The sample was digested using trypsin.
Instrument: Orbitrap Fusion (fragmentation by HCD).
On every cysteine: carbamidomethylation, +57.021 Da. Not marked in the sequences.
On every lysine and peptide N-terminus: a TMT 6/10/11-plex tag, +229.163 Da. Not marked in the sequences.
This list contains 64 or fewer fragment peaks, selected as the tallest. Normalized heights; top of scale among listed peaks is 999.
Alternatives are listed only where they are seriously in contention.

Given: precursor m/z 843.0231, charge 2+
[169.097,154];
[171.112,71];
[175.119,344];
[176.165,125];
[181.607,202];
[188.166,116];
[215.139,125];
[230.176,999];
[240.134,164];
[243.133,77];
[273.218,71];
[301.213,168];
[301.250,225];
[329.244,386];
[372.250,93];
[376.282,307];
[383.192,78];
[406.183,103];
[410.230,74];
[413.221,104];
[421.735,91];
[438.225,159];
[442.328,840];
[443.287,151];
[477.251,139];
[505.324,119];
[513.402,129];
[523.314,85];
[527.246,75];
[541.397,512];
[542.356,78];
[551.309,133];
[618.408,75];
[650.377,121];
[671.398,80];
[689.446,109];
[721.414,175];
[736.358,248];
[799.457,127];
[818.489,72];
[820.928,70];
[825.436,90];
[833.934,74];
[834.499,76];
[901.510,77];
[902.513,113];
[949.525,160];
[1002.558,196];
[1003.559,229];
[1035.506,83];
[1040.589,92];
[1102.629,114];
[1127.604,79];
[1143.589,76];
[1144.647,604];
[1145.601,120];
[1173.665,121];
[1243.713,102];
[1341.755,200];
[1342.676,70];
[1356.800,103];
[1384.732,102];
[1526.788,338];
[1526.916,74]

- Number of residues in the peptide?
  It contains 11 residues.

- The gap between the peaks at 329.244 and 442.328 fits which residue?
  The gap amounts to 113.084; the matching residue is leucine or isoleucine (L/I) at residue mass 113.084.

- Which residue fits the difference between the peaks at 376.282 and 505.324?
  The gap amounts to 129.042; the matching residue is glutamine (Q) with deamidation at residue mass 129.043.

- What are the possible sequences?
  * VLVPTQEAIQ[+0.9840]K, 99%

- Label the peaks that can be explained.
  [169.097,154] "?";
[171.112,71] "?";
[175.119,344] "?";
[176.165,125] "?";
[181.607,202] "?";
[188.166,116] "?";
[215.139,125] "?";
[230.176,999] "?";
[240.134,164] "?";
[243.133,77] "?";
[273.218,71] "?";
[301.213,168] "?";
[301.250,225] "a1";
[329.244,386] "b1";
[372.250,93] "?";
[376.282,307] "y1";
[383.192,78] "?";
[406.183,103] "?";
[410.230,74] "?";
[413.221,104] "?";
[421.735,91] "?";
[438.225,159] "?";
[442.328,840] "b2";
[443.287,151] "?";
[477.251,139] "?";
[505.324,119] "y2";
[513.402,129] "a3";
[523.314,85] "?";
[527.246,75] "?";
[541.397,512] "b3";
[542.356,78] "?";
[551.309,133] "?";
[618.408,75] "y3";
[650.377,121] "?";
[671.398,80] "?";
[689.446,109] "y4";
[721.414,175] "?";
[736.358,248] "?";
[799.457,127] "?";
[818.489,72] "y5";
[820.928,70] "?";
[825.436,90] "?";
[833.934,74] "?";
[834.499,76] "precursor-NH3++";
[901.510,77] "?";
[902.513,113] "?";
[949.525,160] "?";
[1002.558,196] "?";
[1003.559,229] "?";
[1035.506,83] "?";
[1040.589,92] "?";
[1102.629,114] "?";
[1127.604,79] "y8-NH3";
[1143.589,76] "?";
[1144.647,604] "y8";
[1145.601,120] "?";
[1173.665,121] "?";
[1243.713,102] "y9";
[1341.755,200] "?";
[1342.676,70] "?";
[1356.800,103] "y10";
[1384.732,102] "?";
[1526.788,338] "?";
[1526.916,74] "?"

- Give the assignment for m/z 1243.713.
  The signal at m/z 1243.713 corresponds to y9, namely the last 9 residues (VPTQEAIQK), charge 1+.

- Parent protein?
  Isocitrate lyase (aceA, P0A9G6), residues 202 to 212.

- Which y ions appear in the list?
  y1, y2, y3, y4, y5, y8, y9 and y10.

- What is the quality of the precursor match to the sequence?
  Taking 843.0161 as the calculated m/z, the error equals +8.3 ppm.